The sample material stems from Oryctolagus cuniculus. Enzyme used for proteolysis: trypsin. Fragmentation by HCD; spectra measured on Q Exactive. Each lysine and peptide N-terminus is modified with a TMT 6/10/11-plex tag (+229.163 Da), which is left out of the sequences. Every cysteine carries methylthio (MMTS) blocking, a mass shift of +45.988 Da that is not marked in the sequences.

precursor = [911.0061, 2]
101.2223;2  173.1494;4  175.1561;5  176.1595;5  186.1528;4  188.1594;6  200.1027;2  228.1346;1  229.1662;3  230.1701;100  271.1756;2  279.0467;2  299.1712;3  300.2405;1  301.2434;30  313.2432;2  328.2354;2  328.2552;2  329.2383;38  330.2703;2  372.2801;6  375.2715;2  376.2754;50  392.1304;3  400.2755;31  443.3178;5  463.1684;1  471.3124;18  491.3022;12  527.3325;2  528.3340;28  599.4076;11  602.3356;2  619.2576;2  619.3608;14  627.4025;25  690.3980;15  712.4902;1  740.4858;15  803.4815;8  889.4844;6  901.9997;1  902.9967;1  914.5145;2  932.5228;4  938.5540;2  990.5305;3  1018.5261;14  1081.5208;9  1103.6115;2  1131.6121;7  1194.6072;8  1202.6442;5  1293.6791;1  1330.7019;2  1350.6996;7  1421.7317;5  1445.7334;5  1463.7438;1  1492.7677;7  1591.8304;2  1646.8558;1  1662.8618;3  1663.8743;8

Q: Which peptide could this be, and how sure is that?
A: VAAGVLCELAQDK (very high)

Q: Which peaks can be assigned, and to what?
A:
  376.2754 y1
  491.3022 y2
  619.3608 y3
  690.3980 y4
  803.4815 y5
  932.5228 y6
  1081.5208 y7
  1194.6072 y8
  1293.6791 y9
  1350.6996 y10
  1421.7317 y11
  1492.7677 y12
  329.2383 b1
  400.2755 b2
  471.3124 b3
  528.3340 b4
  627.4025 b5
  740.4858 b6
  889.4844 b7
  1018.5261 b8
  1131.6121 b9
  1202.6442 b10
  1330.7019 b11
  1445.7334 b12
  602.3356 y3-NH3
  914.5145 y6-H2O
  301.2434 a1
  372.2801 a2
  443.3178 a3
  599.4076 a5
  712.4902 a6
  990.5305 a8
  1103.6115 a9
  901.9997 p-H2O^2
  200.1027 internal-AQ
  228.1346 internal-AGV
  279.0467 internal-CE
  299.1712 internal-AAGV
  392.1304 internal-LCE
  463.1684 internal-CELA
  230.1701 cleaved tag

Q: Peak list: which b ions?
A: b1, b2, b3, b4, b5, b6, b7, b8, b9, b10, b11 and b12.

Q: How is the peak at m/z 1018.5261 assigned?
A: The m/z 1018.5261 peak is b8, meaning the first 8 residues (VAAGVLCE), charge 1+.